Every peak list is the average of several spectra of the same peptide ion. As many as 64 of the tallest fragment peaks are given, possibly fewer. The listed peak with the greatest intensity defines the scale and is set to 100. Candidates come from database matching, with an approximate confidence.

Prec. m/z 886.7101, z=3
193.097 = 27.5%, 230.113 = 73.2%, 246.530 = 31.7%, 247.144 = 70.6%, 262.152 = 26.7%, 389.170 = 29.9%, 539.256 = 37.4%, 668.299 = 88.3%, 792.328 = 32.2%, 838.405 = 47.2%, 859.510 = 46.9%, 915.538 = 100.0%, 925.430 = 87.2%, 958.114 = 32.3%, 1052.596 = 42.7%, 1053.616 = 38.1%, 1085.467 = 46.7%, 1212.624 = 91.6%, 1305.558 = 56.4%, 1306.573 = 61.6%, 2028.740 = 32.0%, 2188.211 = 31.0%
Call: TQFDLEMMN[+0.9840]ELGYC[+57.0215]SGIENYSR
Probability correct: 90%
Chemical formula: C112H168N28O41S3
Theoretical neutral mass: 2657.1084 Da
Matched intensity: 46%
Protein match: UvrABC system protein B (uvrB, P0A8F8)
Organism: Escherichia coli
Order not fixed by the main ion series: T1-Q2, F3-L11, G12-Y13, G16-I17, N19-Y20, S21-R22
Peak annotations:
193.097 = 27.5% <?>, 230.113 = 73.2% <b2>, 246.530 = 31.7% <?>, 247.144 = 70.6% <?>, 262.152 = 26.7% <y2>, 389.170 = 29.9% <?>, 539.256 = 37.4% <y4>, 668.299 = 88.3% <y5>, 792.328 = 32.2% <?>, 838.405 = 47.2% <y7>, 859.510 = 46.9% <?>, 915.538 = 100.0% <?>, 925.430 = 87.2% <y8>, 958.114 = 32.3% <?>, 1052.596 = 42.7% <?>, 1053.616 = 38.1% <?>, 1085.467 = 46.7% <y9>, 1212.624 = 91.6% <?>, 1305.558 = 56.4% <y11>, 1306.573 = 61.6% <y11 isotope>, 2028.740 = 32.0% <?>, 2188.211 = 31.0% <?>

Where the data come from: This one is from Escherichia coli. The method of fragmentation was HCD.